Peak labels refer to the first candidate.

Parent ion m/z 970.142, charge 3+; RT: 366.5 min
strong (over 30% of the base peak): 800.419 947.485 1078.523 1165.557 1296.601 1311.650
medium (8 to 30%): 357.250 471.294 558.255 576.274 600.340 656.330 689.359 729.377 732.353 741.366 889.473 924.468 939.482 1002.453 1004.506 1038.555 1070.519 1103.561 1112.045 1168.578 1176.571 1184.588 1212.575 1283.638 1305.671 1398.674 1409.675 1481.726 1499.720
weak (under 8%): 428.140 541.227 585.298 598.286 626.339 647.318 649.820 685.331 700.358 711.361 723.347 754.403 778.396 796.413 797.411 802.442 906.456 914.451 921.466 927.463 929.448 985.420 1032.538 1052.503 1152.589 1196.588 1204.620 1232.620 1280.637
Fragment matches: [(1165.557, "y10"), (1296.601, "y11"), (947.485, "y8"), (800.419, "y7"), (1078.523, "y9"), (1311.650, "b12"), (1002.453, "b9"), (729.377, "y6"), (1409.675, "y12"), (1212.575, "b11"), (656.330, "b12++"), (1499.720, "b14"), (357.250, "y3"), (1112.045, "y19++"), (471.294, "y4"), (1184.588, "a11"), (1103.561, "y19-NH3++"), (600.340, "y5"), (558.255, "b6"), (741.366, "b14-H2O++"), (1481.726, "b14-H2O"), (1398.674, "b13"), (541.227, "b6-NH3"), (1280.637, "y22-H2O++"), (711.361, "y6-H2O"), (1232.620, "y21++"), (598.286, "b11-NH3++"), (647.318, "b12-H2O++"), (428.140, "b5-NH3"), (985.420, "b9-NH3")]
Top hit: DSAGNIQC[Carbamidomethyl]RPIVSTIMSMFAEENPLK (confidence 0.99)
Modified residues: carbamidomethylation on C8
Calculated mass: 2907.3929 Da
Share of listed intensity explained: 67%
Cleavages seen: 17 of 25
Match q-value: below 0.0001
From protein: protein-synthesizing GTPase (BN1205_061320, B9PW44)
Position in protein: 298-323
Precursor neutral mass: 2907.404 Da

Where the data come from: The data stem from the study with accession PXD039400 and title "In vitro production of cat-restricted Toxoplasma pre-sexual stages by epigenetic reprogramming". Organisms in this study: Homo sapiens and Toxoplasma gondii RH. Sample conditions: strain: RH AP2XII-1 mAID / AP2XI-2 mAID; material: infected human foreskin fibroblast cells; genotype: AP2XII-1 and AP2XI-2 conditional double knockdown (auxin-inducible degron); treatment: indole-3-acetic acid (AP2 depletion); time: 48 h; medium: DMEM with 10% fetal bovine serum. Digested with trypsin. Measurements were performed with Q Exactive HF as the instrument.